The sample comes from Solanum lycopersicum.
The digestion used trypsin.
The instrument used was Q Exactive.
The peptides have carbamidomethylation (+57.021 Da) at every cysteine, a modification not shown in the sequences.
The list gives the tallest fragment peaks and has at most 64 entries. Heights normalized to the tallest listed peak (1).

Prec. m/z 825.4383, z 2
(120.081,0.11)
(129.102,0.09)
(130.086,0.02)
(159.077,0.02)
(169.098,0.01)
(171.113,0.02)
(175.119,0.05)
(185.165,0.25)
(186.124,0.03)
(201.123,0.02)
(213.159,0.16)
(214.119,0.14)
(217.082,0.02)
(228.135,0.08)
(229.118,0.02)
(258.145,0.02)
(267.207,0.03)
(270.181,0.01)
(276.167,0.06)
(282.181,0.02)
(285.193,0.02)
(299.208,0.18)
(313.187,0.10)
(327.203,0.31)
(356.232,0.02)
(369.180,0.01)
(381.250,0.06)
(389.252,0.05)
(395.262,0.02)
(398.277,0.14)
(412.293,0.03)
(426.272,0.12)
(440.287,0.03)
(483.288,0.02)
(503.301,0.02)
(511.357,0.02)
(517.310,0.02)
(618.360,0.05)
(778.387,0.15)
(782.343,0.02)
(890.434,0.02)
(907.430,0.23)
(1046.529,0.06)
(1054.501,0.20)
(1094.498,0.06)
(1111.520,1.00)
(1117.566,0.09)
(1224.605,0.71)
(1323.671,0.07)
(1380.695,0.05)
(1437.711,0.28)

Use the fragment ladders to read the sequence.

The uncharged mass of the precursor at m/z 825.4383 (2+) is 1648.862 Da.

Start at 19.018 (water plus a proton) and follow the y series from the C-terminus:
y1 175.119: +156.101 = R
y2 276.167: +101.048 = T
y3 389.252: +113.085 = L/I
y4 517.310: +128.058 = Q
y5 618.360: +101.050 = T
y6 778.387: +160.027 = C(+57.02)
y7 907.430: +129.043 = E
y8 1054.501: +147.071 = F
y9 1111.520: +57.019 = G
y10 1224.605: +113.085 = L/I
y11 1323.671: +99.066 = V
y12 1380.695: +57.024 = G
y13 1437.711: +57.016 = G
Remaining mass between the last y ion and MH+: 212.16 = a gap that may be L/I + V (this step gives no order)

b ladder as read from the N-terminus, with a proton (1.007) as the base:
b2 213.159: +212.152 = a gap that may be L/I + V (this step gives no order)
b3 270.181: +57.022 = G
b4 327.203: +57.022 = G
b5 426.272: +99.069 = V

So far the sequence reads [gap 212.152]GGVLGFECTQLTR, with masses in place of the unread parts. Read L as L or I.

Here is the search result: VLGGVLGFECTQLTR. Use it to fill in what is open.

VL accounts for the 212.152 gap (calc. 212.152).
Total: 1648.861 Da calculated, 1648.862 Da from the precursor.

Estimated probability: 0.99
Ion assignments: 120.081 is imm. F, 171.113 is int. LG, 175.119 is y1, 185.165 is a2, 213.159 is b2, 214.119 is int. GGV, 228.135 is int. LGG, 270.181 is b3, 276.167 is y2, 299.208 is a4, 327.203 is b4, 389.252 is y3, 398.277 is a5, 426.272 is b5, 517.310 is y4, 618.360 is y5, 778.387 is y6, 907.430 is y7, 1054.501 is y8, 1094.498 is y9-NH3, 1111.520 is y9, 1224.605 is y10, 1323.671 is y11, 1380.695 is y12, 1437.711 is y13